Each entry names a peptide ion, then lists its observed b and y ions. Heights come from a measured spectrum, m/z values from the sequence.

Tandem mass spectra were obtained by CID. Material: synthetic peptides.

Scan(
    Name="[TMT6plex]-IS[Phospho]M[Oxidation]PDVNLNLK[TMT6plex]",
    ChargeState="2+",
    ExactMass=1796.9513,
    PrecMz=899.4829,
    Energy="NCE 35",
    Mz=[343.254, 376.276, 415.768, 489.360, 510.253, 571.343, 603.403, 657.288, 716.487, 754.341, 830.530, 869.368, 929.598, 968.436, 1044.625, 1082.479, 1141.678, 1195.563, 1288.713, 1309.606, 1422.690, 1455.712],
    relInt=[17.0, 27.0, 1.0, 12.0, 14.0, 2.0, 18.0, 16.0, 19.0, 3.0, 22.0, 59.0, 63.0, 8.0, 3.0, 5.0, 100.0, 5.0, 32.0, 6.0, 6.0, 5.0],
    annotation=["b1", "y1", "y5^2+", "y2", "b2", "y8^2+", "y3", "b3", "y4", "b4", "y5", "b5", "y6", "b6", "y7", "b7", "y8", "b8", "y9", "b9", "b10", "y10"]
)

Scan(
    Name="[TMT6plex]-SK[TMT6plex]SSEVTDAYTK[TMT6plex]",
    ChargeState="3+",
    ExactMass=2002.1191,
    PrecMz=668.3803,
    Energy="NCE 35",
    Mz=[376.276, 424.766, 477.323, 489.287, 538.821, 640.387, 682.377, 711.424, 814.433, 826.451, 927.498, 977.567, 1026.567, 1076.635],
    relInt=[24.0, 12.0, 64.0, 80.0, 48.0, 60.0, 60.0, 100.0, 16.0, 32.0, 32.0, 8.0, 12.0, 4.0],
    annotation=["y1", "b4^2+", "y2", "b5^2+", "b6^2+", "y3", "b9^2+", "y4", "b11^2+", "y5", "y6", "b5", "y7", "b6"]
)

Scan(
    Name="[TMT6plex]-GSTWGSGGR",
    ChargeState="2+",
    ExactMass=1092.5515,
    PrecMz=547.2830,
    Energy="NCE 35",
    Mz=[175.119, 188.601, 217.111, 232.140, 287.192, 289.162, 310.151, 360.675, 374.224, 376.194, 404.191, 433.215, 475.271, 619.295, 661.351, 718.372, 720.342, 805.404, 807.374, 862.426, 919.447],
    relInt=[30.4, 3.8, 2.5, 3.8, 13.9, 7.6, 3.8, 5.1, 17.7, 100.0, 11.4, 45.6, 64.6, 35.4, 53.2, 39.2, 27.9, 38.0, 19.0, 25.3, 57.0],
    annotation=["y1", "y4^2+", "y5^2+", "y2", "b1", "y3", "y6^2+", "y7^2+", "b2", "y4", "y8^2+", "y5", "b3", "y6", "b4", "b5", "y7", "b6", "y8", "b7", "b8"]
)

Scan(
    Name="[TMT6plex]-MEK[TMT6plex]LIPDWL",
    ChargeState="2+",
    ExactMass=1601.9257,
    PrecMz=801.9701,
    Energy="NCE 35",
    Mz=[318.181, 480.801, 490.253, 530.261, 537.343, 557.347, 585.870, 643.345, 736.423, 847.511, 960.595, 1073.679, 1113.687, 1242.729],
    relInt=[2.0, 13.0, 2.0, 10.0, 42.0, 3.0, 1.0, 100.0, 12.0, 2.0, 7.0, 33.0, 2.0, 1.0],
    annotation=["y2", "b4^2+", "b2", "y4", "b5^2+", "y7^2+", "b6^2+", "y5", "b8^2+", "b3", "b4", "b5", "y7", "y8"]
)

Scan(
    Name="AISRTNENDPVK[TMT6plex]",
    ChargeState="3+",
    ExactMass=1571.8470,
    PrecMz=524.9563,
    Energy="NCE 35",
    Mz=[185.128, 272.160, 286.702, 322.180, 344.216, 376.276, 386.701, 401.237, 428.262, 443.723, 465.758, 475.344, 501.236, 549.762, 572.397, 573.304, 599.297, 643.352, 651.354, 687.424, 694.870, 772.395, 801.467, 886.438, 1001.465],
    relInt=[4.0, 4.0, 100.0, 3.0, 15.0, 53.0, 2.0, 4.0, 3.0, 7.0, 4.0, 29.0, 96.0, 11.0, 69.0, 18.0, 16.0, 5.0, 4.0, 8.0, 41.0, 6.0, 1.0, 6.0, 32.0],
    annotation=["b2", "b3", "y3^2+", "b6^2+", "y4^2+", "y1", "b7^2+", "y5^2+", "b4", "b8^2+", "y6^2+", "y2", "b9^2+", "b10^2+", "y3", "y8^2+", "b11^2+", "b6", "y9^2+", "y4", "y10^2+", "b7", "y5", "b8", "b9"]
)

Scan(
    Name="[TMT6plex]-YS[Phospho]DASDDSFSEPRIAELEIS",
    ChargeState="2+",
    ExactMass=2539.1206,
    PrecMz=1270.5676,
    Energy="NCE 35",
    Mz=[393.234, 560.232, 675.259, 739.380, 746.296, 833.328, 883.859, 897.923, 930.525, 940.401, 948.355, 975.920, 990.955, 1027.578, 1040.441, 1063.382, 1074.454, 1096.983, 1150.414, 1156.621, 1161.504, 1218.046, 1243.653, 1297.482, 1390.721, 1477.753, 1513.557, 1592.780, 1707.807, 1794.839, 1865.876, 1980.903],
    relInt=[3.0, 1.0, 20.0, 2.0, 7.0, 2.0, 3.0, 1.0, 5.0, 5.0, 19.0, 6.0, 2.0, 100.0, 18.0, 31.0, 2.0, 8.0, 1.0, 8.0, 43.0, 48.0, 18.0, 2.0, 5.0, 66.0, 19.0, 32.0, 5.0, 7.0, 32.0, 6.0],
    annotation=["b1", "b2", "b3", "y13^2+", "b4", "b5", "b13^2+", "y16^2+", "y8", "b14^2+", "b6", "b15^2+", "y18^2+", "y9", "b16^2+", "b7", "y19^2+", "b17^2+", "b8", "y10", "b18^2+", "b19^2+", "y11", "b9", "y12", "y13", "b11", "y14", "y15", "y16", "y17", "y18"]
)

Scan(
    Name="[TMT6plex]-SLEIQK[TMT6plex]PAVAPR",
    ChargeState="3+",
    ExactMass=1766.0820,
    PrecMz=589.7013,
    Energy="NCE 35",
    Mz=[175.119, 272.172, 317.202, 343.209, 430.286, 442.277, 484.316, 513.314, 548.345, 559.329, 579.368, 604.887, 610.367, 627.895, 663.413, 669.409, 672.413, 712.948, 725.951, 748.466, 796.992, 800.472, 967.625, 1095.684, 1157.729],
    relInt=[3.0, 6.0, 8.0, 7.0, 8.0, 4.0, 14.0, 3.0, 14.0, 39.0, 68.0, 44.0, 61.0, 3.0, 2.0, 15.0, 11.0, 38.0, 13.0, 100.0, 21.0, 10.0, 4.0, 1.0, 1.0],
    annotation=["y1", "y2", "b1", "y3", "b2", "y4", "y7^2+", "y5", "y8^2+", "b3", "b6^2+", "y9^2+", "y6", "b7^2+", "b8^2+", "y10^2+", "b4", "b9^2+", "y11^2+", "b10^2+", "b11^2+", "b5", "y7", "y8", "b6"]
)

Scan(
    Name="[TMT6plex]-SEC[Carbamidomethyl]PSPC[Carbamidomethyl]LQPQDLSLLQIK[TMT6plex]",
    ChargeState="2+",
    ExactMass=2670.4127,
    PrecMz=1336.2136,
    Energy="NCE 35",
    Mz=[376.276, 446.245, 489.360, 606.275, 617.418, 703.328, 730.502, 790.360, 843.586, 887.413, 893.011, 930.619, 941.537, 1033.579, 1043.703, 1047.444, 1158.729, 1160.528, 1178.116, 1286.788, 1288.586, 1383.841, 1385.639, 1511.899, 1513.698, 1624.984, 1628.725, 1741.809, 1785.014, 1828.841, 1882.067, 1941.925],
    relInt=[5.3, 10.7, 18.7, 28.0, 24.0, 4.0, 22.7, 45.3, 13.3, 2.7, 1.3, 24.0, 5.3, 6.7, 58.6, 17.3, 14.7, 36.0, 10.7, 5.3, 100.0, 90.7, 80.0, 9.3, 13.3, 4.0, 24.0, 4.0, 1.3, 1.3, 10.7, 2.7],
    annotation=["y1", "b2", "y2", "b3", "y3", "b4", "y4", "b5", "y5", "b6", "y13^2+", "y6", "y14^2+", "y16^2+", "y7", "b7", "y8", "b8", "y18^2+", "y9", "b9", "y10", "b10", "y11", "b11", "y12", "b12", "b13", "y13", "b14", "y14", "b15"]
)

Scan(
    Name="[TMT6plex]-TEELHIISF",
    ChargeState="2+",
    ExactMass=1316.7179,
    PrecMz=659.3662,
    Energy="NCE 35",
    Mz=[253.118, 366.202, 420.227, 476.769, 479.286, 533.311, 576.827, 589.303, 616.345, 702.387, 729.429, 839.446, 952.530],
    relInt=[2.0, 1.0, 92.0, 100.0, 1.0, 35.0, 17.0, 6.0, 2.0, 14.0, 1.0, 10.0, 8.0],
    annotation=["y2", "y3", "b5^2+", "b6^2+", "y4", "b7^2+", "b8^2+", "b3", "y5", "b4", "y6", "b5", "b6"]
)

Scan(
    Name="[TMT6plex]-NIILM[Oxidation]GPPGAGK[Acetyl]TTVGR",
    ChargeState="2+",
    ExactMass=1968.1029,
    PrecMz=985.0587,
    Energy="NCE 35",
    Mz=[331.209, 344.213, 432.257, 444.749, 457.297, 533.304, 570.381, 643.830, 683.465, 700.372, 703.410, 718.910, 756.914, 760.431, 769.434, 813.456, 819.958, 830.501, 831.468, 869.492, 887.522, 888.490, 1081.628, 1082.595, 1138.649, 1139.617, 1209.686, 1266.708, 1286.652, 1399.736, 1436.813, 1512.820, 1537.861, 1625.904, 1794.999],
    relInt=[1.0, 23.0, 5.0, 2.0, 44.0, 13.0, 67.0, 3.0, 79.0, 3.0, 10.0, 1.0, 3.0, 20.0, 9.0, 4.0, 3.0, 51.0, 23.0, 8.0, 32.0, 11.0, 13.0, 62.0, 7.0, 100.0, 13.0, 5.0, 39.0, 41.0, 8.0, 25.0, 7.0, 8.0, 7.0],
    annotation=["y3", "b1", "y4", "y9^2+", "b2", "y5", "b3", "y13^2+", "b4", "y14^2+", "y6", "b12^2+", "y15^2+", "y7", "b13^2+", "y16^2+", "b14^2+", "b5", "y8", "b15^2+", "b6", "y9", "b8", "y11", "b9", "y12", "b10", "b11", "y13", "y14", "b12", "y15", "b13", "y16", "b16"]
)

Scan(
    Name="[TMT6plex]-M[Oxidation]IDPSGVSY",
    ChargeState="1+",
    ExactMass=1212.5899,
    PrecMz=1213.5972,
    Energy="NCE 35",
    Mz=[377.206, 490.290, 605.317, 609.288, 702.369, 724.315, 789.401, 837.399, 846.423, 945.491, 1032.523],
    relInt=[3.0, 6.0, 100.0, 6.0, 1.0, 2.0, 5.0, 1.0, 10.0, 44.0, 18.0],
    annotation=["b1", "b2", "b3", "y6", "b4", "y7", "b5", "y8", "b6", "b7", "b8"]
)

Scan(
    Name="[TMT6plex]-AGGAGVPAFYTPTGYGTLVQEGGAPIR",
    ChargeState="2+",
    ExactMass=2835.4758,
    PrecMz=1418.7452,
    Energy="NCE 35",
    Mz=[415.250, 486.287, 543.309, 570.336, 642.377, 699.378, 739.430, 810.467, 827.437, 926.505, 957.536, 1039.589, 1098.060, 1120.599, 1140.637, 1197.659, 1221.646, 1360.722, 1419.747, 1476.768, 1518.791, 1615.844, 1639.832, 1696.853, 1716.891, 1797.901, 1879.955, 1910.985],
    relInt=[6.0, 16.0, 53.0, 16.0, 90.0, 4.0, 2.0, 20.0, 11.0, 9.0, 23.0, 7.0, 2.0, 27.0, 5.0, 24.0, 33.0, 7.0, 8.0, 3.0, 7.0, 100.0, 7.0, 2.0, 40.0, 3.0, 26.0, 4.0],
    annotation=["b3", "b4", "b5", "y6", "b6", "y7", "b7", "b8", "y8", "y9", "b9", "y10", "y21^2+", "b10", "y11", "y12", "b11", "y13", "b13", "b14", "y15", "y16", "b15", "b16", "y17", "b17", "y18", "b18"]
)